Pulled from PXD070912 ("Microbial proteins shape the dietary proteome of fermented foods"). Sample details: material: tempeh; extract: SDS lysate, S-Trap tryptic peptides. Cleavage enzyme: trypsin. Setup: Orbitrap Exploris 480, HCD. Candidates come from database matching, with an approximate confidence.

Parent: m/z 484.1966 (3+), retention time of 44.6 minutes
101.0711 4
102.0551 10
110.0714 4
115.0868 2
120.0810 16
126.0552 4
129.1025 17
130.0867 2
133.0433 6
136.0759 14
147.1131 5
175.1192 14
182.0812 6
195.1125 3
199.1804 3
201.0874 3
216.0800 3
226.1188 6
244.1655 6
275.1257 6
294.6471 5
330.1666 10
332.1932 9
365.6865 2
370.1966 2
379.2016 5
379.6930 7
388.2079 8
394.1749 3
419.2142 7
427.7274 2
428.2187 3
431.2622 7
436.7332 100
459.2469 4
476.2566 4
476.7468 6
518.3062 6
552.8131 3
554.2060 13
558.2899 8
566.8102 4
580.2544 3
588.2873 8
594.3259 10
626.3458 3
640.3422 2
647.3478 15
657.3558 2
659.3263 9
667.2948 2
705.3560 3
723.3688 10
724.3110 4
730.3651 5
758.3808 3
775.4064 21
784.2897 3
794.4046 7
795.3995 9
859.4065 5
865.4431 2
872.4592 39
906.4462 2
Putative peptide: C(cam)MKFC(cam)GIC(cam)C(cam)SK
Match probability: 90%
Next best: none
Mods: carbamidomethylation on C1, carbamidomethylation on C5, carbamidomethylation on C8 and carbamidomethylation on C9 | Calculated mass: 1449.5695 Da | Precursor error: -1.1 ppm
Assigned peaks: 120.08 is imm. F | 129.10 is y1-18 | 130.09 is y1-17 | 133.04 is a1 | 147.11 is y1 | 394.17 is y3 | 554.21 is y4 | 580.25 is y9^2 | 667.29 is y5 | 724.31 is y6 | 784.29 is b6
Another precursor seems to contribute: HHLAEAAEYVGQK, charge 3, m/z 484.91; its peaks: 275.13 is b2 | 332.19 is y3 | 388.21 is b3 | 431.26 is y4 | 459.25 is b4 | 588.29 is b5 | 594.33 is y5 | 659.33 is b6 | 723.37 is y6 | 730.37 is b7 | 794.40 is y7 | 859.41 is b8 | 865.44 is y8